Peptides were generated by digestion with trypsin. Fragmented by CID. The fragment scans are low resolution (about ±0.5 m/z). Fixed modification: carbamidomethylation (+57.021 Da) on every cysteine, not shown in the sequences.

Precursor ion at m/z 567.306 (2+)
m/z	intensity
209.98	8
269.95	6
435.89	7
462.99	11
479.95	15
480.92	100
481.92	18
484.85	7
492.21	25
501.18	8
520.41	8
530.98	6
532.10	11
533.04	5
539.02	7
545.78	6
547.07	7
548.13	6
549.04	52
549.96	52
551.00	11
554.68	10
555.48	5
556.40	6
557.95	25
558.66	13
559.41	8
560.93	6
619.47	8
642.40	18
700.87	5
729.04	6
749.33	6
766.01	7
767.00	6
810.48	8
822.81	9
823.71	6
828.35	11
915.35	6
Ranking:
- TALVDAASVSSL 80%
Measured neutral mass: 1132.597 Da
Peak annotations: 492.21 = y5+; 749.33 = y8+; 642.40 = b7+; 828.35 = b9+; 915.35 = b10+; 810.48 = b9-H2O+